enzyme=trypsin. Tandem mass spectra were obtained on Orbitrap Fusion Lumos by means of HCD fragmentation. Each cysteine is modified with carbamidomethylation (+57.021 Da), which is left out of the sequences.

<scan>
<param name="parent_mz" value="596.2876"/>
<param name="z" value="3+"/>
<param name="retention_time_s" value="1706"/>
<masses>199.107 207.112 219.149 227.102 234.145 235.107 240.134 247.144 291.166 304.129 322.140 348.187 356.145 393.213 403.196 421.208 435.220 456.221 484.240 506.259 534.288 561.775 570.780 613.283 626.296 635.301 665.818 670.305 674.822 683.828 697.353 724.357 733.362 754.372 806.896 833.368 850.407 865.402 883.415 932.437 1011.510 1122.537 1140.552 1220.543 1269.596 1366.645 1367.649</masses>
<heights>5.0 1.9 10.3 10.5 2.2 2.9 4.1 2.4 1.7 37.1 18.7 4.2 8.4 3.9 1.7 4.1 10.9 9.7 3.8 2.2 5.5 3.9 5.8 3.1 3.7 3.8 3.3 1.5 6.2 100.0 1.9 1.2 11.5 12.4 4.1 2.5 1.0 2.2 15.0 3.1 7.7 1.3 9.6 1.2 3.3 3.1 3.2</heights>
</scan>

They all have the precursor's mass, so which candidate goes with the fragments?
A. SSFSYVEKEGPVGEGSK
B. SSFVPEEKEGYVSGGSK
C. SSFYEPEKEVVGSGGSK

(B)
b and y ions matched: 7 for A, 21 for B and 8 for C.

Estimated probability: 99%
Assigned peaks:
internal-PE-CO 199.11
internal-SF-CO 207.11
internal-FV-CO 219.15
internal-PE 227.10
y2 234.15
internal-SF 235.11
internal-FV 247.14
y3 291.17
b3-H2O 304.13
b3 322.14
y4 348.19
internal-PEE 356.15
a4 393.21
b4-H2O 403.20
b4 421.21
y5 435.22
internal-PEEK 484.24
y10 2+ 506.26
y6 534.29
y11-H2O 2+ 561.78
y11 2+ 570.78
internal-PEEKE 613.28
y12-H2O 2+ 626.30
y12 2+ 635.30
internal-PEEKEG 670.31
y13-H2O 2+ 674.82
y13 2+ 683.83
y7 697.35
y14-H2O 2+ 724.36
y14 2+ 733.36
y8 754.37
y15 2+ 806.90
y16 2+ 850.41
y9-H2O 865.40
y9 883.42
y10 1011.51
y11-H2O 1122.54
y11 1140.55
y12 1269.60
y13 1366.65
y13 isotope 1367.65